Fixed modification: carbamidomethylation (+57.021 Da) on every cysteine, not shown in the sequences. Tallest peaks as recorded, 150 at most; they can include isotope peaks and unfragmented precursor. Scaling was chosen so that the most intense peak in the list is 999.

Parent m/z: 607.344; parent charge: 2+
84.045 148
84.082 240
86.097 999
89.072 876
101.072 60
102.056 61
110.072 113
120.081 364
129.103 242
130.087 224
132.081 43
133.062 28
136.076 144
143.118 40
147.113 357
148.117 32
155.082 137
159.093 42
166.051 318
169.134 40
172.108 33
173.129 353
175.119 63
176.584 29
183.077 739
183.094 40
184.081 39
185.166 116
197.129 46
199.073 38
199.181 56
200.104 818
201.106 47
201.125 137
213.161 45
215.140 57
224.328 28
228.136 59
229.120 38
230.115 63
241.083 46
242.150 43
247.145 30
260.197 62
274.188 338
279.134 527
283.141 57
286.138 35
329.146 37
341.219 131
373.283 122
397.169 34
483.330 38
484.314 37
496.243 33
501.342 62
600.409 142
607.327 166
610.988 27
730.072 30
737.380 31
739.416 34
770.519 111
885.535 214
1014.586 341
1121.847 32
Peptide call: AQEDGIVQLIK
ID confidence: secure, 99%
PTMs: none; Molecular formula: C53H92N14O18; Share of listed intensity explained: 55%; Backbone bonds with an ion: 8 of 10; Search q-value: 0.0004; Organism: Sordaria macrospora; Precursor neutral mass: 1212.673 Da; Stretches of unproven order: A1-Q2, G5-I6
Assignments: 84.045 [immonium E-18], 84.082 [immonium K-17], 86.097 [immonium L/I], 101.072 [immonium Q], 102.056 [immonium E], 129.103 [y1-18], 130.087 [y1-17], 147.113 [y1], 148.117 [y1 isotope], 172.108 [a2], 183.077 [b2-17], 184.081 [b2-17 isotope], 185.166 [IV-28 internal], 200.104 [b2], 201.106 [b2 isotope], 213.161 [IV internal], 228.136 [VQ internal], 242.150 [QL internal], 260.197 [y2], 329.146 [b3], 341.219 [IVQ internal], 373.283 [y3], 483.330 [y4-18], 484.314 [y4-17], 501.342 [y4], 600.409 [y5], 770.519 [y7], 885.535 [y8], 1014.586 [y9]

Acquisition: Source organism: Sordaria macrospora. Sample conditions: material: mycelium, biotin affinity-enriched proteins; medium: Biomalt maize medium. Digested with trypsin. The instrument in this experiment was Q Exactive HF. Peaks come from MaxQuant's processed lists, in which most multiply charged fragments are given as 1+.